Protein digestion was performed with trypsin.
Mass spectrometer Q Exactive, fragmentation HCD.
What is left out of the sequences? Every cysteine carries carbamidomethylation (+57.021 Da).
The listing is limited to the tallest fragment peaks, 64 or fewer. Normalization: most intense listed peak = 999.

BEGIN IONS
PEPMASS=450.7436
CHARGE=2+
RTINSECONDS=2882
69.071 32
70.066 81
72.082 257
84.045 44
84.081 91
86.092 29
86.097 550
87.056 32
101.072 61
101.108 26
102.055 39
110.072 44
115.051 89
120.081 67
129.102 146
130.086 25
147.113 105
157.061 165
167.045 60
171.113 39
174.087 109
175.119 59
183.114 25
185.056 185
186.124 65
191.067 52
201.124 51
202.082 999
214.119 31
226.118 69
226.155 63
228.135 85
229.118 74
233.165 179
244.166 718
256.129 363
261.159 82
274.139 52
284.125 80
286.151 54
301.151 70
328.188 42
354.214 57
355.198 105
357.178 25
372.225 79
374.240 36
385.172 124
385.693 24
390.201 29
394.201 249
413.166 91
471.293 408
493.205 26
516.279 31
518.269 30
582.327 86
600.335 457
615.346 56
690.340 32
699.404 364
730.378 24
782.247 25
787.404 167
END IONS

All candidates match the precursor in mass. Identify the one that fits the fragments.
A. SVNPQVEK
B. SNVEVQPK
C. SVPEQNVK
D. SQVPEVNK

Best fit: B

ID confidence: 99%
Annotated peaks:
- 147.11: y1
- 244.17: y2
- 372.23: y3
- 471.29: y4
- 600.34: y5
- 699.40: y6
- 202.08: b2
- 301.15: b3
- 129.10: y1-H2O
- 130.09: y1-NH3
- 226.16: y2-H2O
- 354.21: y3-H2O
- 355.20: y3-NH3
- 582.33: y5-H2O
- 185.06: b2-NH3
- 284.13: b3-NH3
- 413.17: b4-NH3
- 174.09: a2
- 186.12: internal-NV-CO
- 201.12: internal-VE-CO
- 214.12: internal-NV
- 226.12: internal-QP
- 228.14: internal-VQ
- 229.12: internal-VE
- 328.19: internal-VEV
- 357.18: internal-EVQ
- 70.07: imm. P
- 72.08: imm. V
- 84.05: imm. E-H2O
- 84.08: imm. K-NH3
- 87.06: imm. N
- 101.07: imm. Q
- 101.11: imm. K
- 102.06: imm. E